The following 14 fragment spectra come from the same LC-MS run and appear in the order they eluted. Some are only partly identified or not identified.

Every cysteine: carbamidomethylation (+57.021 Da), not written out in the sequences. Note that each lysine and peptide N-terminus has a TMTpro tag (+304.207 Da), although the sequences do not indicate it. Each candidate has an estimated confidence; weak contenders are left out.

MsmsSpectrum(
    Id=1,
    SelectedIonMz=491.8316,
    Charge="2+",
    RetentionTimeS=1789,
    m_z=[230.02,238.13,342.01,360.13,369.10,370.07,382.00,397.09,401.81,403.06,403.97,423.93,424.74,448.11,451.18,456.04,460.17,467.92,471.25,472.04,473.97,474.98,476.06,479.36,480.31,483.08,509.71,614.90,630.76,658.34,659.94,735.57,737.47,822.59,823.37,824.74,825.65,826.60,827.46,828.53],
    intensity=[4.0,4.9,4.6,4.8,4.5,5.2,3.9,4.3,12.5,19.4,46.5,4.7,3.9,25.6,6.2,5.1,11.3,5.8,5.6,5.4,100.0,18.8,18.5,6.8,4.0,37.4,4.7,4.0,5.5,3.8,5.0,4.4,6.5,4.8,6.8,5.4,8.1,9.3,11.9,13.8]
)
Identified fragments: no ion series assigned
Putative peptide: no reliable match

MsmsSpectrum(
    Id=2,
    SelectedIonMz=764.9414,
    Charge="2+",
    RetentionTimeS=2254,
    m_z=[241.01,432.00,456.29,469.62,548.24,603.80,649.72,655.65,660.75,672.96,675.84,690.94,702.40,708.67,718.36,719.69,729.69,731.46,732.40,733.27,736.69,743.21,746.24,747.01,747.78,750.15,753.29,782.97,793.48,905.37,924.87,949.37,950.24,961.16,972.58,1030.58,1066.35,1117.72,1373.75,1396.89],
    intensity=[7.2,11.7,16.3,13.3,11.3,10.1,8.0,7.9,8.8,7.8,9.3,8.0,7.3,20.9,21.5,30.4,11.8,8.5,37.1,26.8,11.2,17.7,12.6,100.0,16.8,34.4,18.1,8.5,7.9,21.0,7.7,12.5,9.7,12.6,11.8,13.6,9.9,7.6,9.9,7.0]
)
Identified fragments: no ion series assigned
Putative peptide: unidentified

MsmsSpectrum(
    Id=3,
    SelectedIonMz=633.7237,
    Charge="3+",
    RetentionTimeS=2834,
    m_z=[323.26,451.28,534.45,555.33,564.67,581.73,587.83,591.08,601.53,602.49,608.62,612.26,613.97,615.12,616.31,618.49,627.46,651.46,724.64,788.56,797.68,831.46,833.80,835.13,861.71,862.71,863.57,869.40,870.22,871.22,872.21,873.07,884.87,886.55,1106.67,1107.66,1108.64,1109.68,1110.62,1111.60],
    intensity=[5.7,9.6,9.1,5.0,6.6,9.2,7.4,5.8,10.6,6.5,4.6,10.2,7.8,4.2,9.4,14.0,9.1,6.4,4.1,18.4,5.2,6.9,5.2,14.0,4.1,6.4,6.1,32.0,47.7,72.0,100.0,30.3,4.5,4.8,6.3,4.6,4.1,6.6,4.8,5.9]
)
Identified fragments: no ion series assigned
Putative peptide: unassigned

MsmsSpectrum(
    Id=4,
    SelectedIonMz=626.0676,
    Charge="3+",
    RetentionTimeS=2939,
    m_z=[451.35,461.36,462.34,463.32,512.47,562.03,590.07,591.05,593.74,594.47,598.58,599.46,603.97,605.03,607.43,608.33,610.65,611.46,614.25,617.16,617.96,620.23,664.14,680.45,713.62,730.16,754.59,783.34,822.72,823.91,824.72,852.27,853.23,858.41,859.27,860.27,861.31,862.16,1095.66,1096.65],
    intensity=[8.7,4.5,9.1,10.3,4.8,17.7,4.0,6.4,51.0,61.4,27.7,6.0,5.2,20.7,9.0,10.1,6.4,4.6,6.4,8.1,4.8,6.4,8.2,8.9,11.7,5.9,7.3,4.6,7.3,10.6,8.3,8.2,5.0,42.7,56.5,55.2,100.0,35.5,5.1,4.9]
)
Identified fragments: y1 451.35; b4^2 512.47; b5^2 562.03; y3 607.43; precursor-H2O^3 620.23; b7^2 664.14; b8^2 713.62; y4 754.59
Putative peptide: KQTGVFGVK
Confidence: possible

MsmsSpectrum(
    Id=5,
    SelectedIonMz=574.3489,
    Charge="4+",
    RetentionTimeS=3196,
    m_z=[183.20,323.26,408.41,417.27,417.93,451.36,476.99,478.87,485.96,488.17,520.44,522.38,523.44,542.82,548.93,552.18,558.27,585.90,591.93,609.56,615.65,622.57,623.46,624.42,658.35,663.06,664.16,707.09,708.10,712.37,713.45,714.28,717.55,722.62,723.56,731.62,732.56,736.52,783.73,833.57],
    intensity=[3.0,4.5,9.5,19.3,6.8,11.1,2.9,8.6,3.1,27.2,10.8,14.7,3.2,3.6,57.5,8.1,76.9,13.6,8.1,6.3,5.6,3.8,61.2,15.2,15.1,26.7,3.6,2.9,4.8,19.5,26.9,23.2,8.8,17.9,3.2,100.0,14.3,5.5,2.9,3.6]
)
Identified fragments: no ion series assigned
Putative peptide: unknown

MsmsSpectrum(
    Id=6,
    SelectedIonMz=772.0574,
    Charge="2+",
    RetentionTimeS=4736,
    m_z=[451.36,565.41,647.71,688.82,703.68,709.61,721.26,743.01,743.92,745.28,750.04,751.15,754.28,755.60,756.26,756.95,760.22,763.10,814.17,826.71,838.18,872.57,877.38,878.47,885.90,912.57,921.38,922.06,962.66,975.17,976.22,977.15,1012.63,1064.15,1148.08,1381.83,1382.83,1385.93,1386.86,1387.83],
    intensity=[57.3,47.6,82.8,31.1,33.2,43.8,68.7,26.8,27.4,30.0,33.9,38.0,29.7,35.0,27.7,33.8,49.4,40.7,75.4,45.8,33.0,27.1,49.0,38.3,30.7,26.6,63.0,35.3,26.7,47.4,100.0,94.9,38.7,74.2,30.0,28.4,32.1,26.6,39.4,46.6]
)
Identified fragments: no ion series assigned
Putative peptide: unknown

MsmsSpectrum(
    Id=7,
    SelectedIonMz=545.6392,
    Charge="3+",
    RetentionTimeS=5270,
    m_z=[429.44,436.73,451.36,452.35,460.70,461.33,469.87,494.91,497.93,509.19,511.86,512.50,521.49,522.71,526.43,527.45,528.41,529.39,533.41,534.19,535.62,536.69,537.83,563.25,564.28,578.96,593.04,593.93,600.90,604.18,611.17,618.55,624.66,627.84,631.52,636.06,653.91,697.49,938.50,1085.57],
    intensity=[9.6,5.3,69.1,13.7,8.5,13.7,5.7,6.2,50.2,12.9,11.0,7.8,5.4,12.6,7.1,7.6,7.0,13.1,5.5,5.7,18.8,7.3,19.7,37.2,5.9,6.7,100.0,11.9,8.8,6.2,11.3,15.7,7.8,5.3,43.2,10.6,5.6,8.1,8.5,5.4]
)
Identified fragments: y4^2 429.44; y1 451.36; y1 13C 452.35; b4-H2O^2 460.70; b4^2 469.87; y2-NH3 533.41; b6^2 593.04; y3 697.49; b4 938.50; b5 1085.57
Putative peptide: WWTCFVK
Confidence: likely

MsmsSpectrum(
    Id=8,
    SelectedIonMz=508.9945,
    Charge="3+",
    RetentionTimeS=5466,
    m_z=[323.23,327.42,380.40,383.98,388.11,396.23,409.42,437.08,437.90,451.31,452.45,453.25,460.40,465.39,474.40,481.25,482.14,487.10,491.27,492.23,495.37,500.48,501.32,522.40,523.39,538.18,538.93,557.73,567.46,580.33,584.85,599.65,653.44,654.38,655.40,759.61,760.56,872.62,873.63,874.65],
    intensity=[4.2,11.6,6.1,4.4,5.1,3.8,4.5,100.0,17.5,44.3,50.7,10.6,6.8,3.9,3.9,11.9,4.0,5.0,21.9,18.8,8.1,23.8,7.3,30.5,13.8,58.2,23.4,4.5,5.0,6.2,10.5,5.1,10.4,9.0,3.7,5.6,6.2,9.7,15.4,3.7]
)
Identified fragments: no ion series assigned
Putative peptide: unknown

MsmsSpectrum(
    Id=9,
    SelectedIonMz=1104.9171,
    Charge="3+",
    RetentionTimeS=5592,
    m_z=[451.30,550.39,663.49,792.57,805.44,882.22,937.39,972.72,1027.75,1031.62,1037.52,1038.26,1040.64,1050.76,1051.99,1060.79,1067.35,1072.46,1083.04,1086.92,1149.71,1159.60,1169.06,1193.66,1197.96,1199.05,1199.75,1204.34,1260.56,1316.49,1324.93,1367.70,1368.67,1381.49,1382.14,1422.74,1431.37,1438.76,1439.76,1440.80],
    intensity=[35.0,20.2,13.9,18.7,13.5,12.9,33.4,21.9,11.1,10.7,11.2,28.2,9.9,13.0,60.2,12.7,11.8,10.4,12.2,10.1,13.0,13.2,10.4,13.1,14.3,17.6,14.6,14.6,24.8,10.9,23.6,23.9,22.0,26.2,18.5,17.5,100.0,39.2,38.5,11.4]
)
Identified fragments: no ion series assigned
Putative peptide: unknown

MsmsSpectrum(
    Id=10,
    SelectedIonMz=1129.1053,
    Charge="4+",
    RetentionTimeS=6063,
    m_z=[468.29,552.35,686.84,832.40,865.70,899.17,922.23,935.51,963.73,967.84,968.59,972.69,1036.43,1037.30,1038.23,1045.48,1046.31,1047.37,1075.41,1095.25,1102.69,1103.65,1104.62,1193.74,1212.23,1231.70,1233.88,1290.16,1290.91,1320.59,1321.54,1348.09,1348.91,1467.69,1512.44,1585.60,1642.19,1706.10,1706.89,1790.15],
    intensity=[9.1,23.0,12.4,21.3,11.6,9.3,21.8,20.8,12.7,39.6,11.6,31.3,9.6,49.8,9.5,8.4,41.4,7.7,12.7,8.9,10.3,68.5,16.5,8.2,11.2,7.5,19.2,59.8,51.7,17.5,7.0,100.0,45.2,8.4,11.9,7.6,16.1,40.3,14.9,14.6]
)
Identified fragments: y6^2 468.29; y8^2 552.35; b7^2 686.84; b10^2 865.70; b11^2 922.23; y6 935.51; b12-H2O^2 963.73; y15^2 967.84; b12^2 972.69; b13^2 1046.31; y8 1103.65; y8 13C 1104.62; y19^2 1212.23; y9 1231.70; b16^2 1233.88; b17^2 1290.16; b22^2 1585.60; b23^2 1642.19; b24^2 1706.10; b26^2 1790.15
Putative peptide: KLGSNTYPFLLTFPDYLPCSVM[Oxidation]LQPAPQDSGK
Confidence: probable
Precursor error: +0.6 ppm | Bond coverage: 11 of 31 | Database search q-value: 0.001 | Protein's organism: Homo sapiens | Stretches of unproven order: K1-Y7, P8-L10, P14-Y16, P18-M22, P25-A26, P27-K32

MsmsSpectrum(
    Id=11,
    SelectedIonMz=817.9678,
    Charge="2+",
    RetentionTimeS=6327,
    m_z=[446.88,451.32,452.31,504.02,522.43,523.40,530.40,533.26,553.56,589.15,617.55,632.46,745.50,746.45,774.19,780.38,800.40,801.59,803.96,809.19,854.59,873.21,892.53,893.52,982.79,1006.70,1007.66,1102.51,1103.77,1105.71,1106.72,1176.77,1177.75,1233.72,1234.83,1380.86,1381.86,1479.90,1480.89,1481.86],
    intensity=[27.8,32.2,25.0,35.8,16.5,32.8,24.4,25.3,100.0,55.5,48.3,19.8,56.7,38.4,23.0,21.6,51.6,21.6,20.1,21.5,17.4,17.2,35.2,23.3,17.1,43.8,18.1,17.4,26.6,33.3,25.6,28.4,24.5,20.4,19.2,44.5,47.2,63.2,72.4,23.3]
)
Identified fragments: no ion series assigned
Putative peptide: not identified

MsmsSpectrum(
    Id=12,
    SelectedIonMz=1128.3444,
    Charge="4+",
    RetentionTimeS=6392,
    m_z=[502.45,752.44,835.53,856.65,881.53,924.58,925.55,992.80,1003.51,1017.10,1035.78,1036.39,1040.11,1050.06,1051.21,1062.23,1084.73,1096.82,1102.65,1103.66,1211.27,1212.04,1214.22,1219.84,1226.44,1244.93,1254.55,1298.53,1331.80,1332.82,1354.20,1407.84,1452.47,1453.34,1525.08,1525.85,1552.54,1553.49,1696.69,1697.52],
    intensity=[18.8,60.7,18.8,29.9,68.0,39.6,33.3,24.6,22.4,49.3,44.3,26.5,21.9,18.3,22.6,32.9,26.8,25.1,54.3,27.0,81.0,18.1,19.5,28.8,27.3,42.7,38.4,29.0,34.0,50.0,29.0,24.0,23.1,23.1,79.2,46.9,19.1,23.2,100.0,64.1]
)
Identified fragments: no ion series assigned
Putative peptide: unidentified

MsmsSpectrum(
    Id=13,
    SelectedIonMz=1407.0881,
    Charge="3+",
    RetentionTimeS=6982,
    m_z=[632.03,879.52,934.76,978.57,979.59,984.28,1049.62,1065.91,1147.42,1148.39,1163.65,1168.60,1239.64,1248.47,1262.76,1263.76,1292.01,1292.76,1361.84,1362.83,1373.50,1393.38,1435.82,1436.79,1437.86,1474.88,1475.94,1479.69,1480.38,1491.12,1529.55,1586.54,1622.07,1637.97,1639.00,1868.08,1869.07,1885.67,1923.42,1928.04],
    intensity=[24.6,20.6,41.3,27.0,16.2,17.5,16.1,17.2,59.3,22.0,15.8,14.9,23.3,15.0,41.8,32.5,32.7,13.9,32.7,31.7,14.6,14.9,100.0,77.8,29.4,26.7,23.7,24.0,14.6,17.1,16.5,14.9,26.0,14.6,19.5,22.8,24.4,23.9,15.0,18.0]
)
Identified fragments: b9^2 632.03; b5 879.52; y11^2 934.76; b6 978.57; b6 13C 979.59; y12^2 984.28; b7 1049.62; y13^2 1065.91; y14^2 1147.42; b8 1163.65; y7 1168.60; y8 1239.64; y16^2 1248.47; b9 1262.76; b9 13C 1263.76; y17^2 1292.01; b10 1361.84; b10 13C 1362.83; y18^2 1373.50; y10 1435.82; y10 13C 1436.79; b11 1474.88; b11 13C 1475.94; y20^2 1479.69; b21^2 1491.12; b12 1637.97; y11 1868.08; y11 13C 1869.07
Putative peptide: AFVEQVANVVLYSSDYYVKPVAMEEAQEK
Confidence: confident
Precursor error: +1.1 ppm | Bond coverage: 16 of 28 | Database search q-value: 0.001 | Protein's organism: Homo sapiens | Stretches of unproven order: A1-Q5, S14-D15, P20-V21, M23-K29

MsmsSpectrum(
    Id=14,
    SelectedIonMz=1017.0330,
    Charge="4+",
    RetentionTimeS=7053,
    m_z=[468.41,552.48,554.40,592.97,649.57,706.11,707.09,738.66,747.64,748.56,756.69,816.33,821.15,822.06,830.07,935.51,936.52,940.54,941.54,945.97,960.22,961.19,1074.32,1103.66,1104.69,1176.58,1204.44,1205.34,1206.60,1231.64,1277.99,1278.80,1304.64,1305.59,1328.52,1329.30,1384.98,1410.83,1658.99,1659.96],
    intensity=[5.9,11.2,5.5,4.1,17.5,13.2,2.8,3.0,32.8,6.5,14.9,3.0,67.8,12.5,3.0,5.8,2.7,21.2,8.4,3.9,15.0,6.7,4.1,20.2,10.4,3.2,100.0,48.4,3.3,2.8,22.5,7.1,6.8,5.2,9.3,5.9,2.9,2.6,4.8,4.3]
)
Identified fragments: y6^2 468.41; y8^2 552.48; b9^2 649.57; b10^2 706.11; y11^2 738.66; b11^2 756.69; y6 935.51; y6 13C 936.52; b6 940.54; b6 13C 941.54; y15^2 960.22; b16^2 1074.32; y8 1103.66; y8 13C 1104.69; y19^2 1204.44; y9 1231.64; y20^2 1277.99; y21^2 1328.52; y22^2 1384.98; b10 1410.83; b12 1658.99; b12 13C 1659.96
Putative peptide: LGSNTYPFLLTFPDYLPCSVMLQPAPQDSGK
Confidence: probable
Precursor error: +2.6 ppm | Bond coverage: 10 of 30 | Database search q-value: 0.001 | Protein's organism: Homo sapiens | Stretches of unproven order: L1-Y6, P7-L9, P13-L16, P17-V20, M21-L22, P24-A25, P26-K31

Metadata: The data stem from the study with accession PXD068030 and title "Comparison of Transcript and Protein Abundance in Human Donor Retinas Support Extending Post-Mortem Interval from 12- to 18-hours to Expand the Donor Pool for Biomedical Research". Biological source: Homo sapiens. Conditions of this sample: material: retina (macular punch inferior to fovea); mixed in multiplex: post-mortem interval 12 h and 18 h, 7 donors; fraction: high pH fraction 40% acetonitrile. Proteins were cut into peptides with trypsin. Recorded with CID fragmentation (instrument: Orbitrap Eclipse). Fragment masses are of low resolution, good to about 0.5 m/z.